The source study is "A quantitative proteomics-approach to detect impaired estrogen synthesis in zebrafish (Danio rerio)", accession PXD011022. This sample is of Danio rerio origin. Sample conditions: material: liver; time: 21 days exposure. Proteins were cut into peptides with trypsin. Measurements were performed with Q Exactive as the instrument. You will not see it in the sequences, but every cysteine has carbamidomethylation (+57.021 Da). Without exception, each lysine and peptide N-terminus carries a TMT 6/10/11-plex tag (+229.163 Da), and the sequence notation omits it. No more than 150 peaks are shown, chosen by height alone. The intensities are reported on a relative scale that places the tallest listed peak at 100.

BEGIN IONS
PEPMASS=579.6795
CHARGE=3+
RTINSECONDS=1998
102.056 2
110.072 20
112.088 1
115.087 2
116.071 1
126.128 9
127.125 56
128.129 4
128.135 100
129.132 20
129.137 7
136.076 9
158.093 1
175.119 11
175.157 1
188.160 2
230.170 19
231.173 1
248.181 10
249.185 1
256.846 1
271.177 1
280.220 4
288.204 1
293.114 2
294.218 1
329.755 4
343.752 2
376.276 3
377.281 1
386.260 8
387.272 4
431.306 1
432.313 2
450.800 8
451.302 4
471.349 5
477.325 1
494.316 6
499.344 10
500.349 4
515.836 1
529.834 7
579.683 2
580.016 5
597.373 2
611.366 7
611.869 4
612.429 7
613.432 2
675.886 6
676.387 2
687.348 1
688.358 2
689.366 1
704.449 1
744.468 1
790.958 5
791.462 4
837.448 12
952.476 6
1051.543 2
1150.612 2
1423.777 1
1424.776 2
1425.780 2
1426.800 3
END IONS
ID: KVVDSAYEVIR (almost certain, 99%)
Explained intensity: 72%
Cleavages seen: 10 of 10
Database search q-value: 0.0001
Neutral mass: 1736.017 Da
Residues whose order the peaks leave open: none
Peaks accounted for: 102.056 is immonium E; 112.088 is immonium R-NH3; 126.128 is reporter ion; 127.125 is reporter ion; 128.129 is reporter ion; 128.135 is reporter ion; 129.132 is reporter ion; 129.137 is reporter ion; 136.076 is immonium Y; 158.093 is y1-NH3; 175.119 is y1; 230.170 is whole tag; 231.173 is whole tag isotope; 271.177 is y2-NH3; 288.204 is y2; 294.218 is b1(2+); 343.752 is b2(2+); 387.272 is y3; 450.800 is b4(2+); 451.302 is b4(2+) isotope; 494.316 is b5(2+); 529.834 is b6(2+); 579.683 is prec(3+); 611.366 is b7(2+); 611.869 is b7(2+) isotope; 675.886 is b8(2+); 676.387 is b8(2+) isotope; 837.448 is y7; 952.476 is y8; 1051.543 is y9; 1150.612 is y10